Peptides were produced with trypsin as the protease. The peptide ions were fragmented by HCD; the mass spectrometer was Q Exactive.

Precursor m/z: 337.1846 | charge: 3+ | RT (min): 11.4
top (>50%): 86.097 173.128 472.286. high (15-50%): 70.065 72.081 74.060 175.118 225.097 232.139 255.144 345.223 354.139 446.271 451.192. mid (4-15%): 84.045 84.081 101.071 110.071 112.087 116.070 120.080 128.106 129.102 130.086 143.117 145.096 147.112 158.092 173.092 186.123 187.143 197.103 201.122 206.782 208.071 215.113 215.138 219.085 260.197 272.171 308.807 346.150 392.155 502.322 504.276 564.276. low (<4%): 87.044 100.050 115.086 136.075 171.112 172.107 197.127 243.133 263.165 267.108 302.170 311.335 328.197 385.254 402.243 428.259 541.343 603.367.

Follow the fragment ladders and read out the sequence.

The neutral mass calculated from the precursor m/z 337.1846 and charge 3+ is 1008.532 Da.

From a start of water plus a proton (19.018), the y ions read from the C-terminal end:
y1 175.118: +156.100 = R
y2 232.139: +57.021 = G
y3 345.223: +113.084 = L/I
y4 446.271: +101.048 = T
From the final y ion to the full peptide (MH+): 563.27 = a stretch that the mass alone does not identify

b series, read from the N-terminus, starting from a proton (1.007):
b2 225.097: +224.090 = possibly H + S
b3 354.139: +129.042 = E
b4 451.192: +97.053 = P
b5 564.276: +113.084 = L/I

What the steps support is (224.090 Da)EPLTLGR; they leave the rest open. L stands for leucine or isoleucine, which have the same mass.

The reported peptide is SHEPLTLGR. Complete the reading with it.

The gap of 224.090 is SH, calculated 224.091.
Total: 1008.535 Da calculated, 1008.532 Da from the precursor.

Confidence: high, 99%
Fragment annotation:
- P immonium, 70.065
- T immonium, 74.060
- E-H2O immonium, 84.045
- L/I immonium, 86.097
- H immonium, 110.071
- R-NH3 immonium, 112.087
- LG-CO internal, 143.117
- y1-NH3, 158.092
- LG internal, 171.112
- y1, 175.118
- LT-CO internal, 187.143
- a2, 197.103
- LT-H2O internal, 197.127
- y2-NH3, 215.113
- LT internal, 215.138
- b2, 225.097
- y2, 232.139
- HE internal, 267.108
- y3-NH3, 328.197
- y3, 345.223
- b3, 354.139
- y4-H2O, 428.259
- y4, 446.271
- b4, 451.192
- y5-H2O, 541.343
- b5, 564.276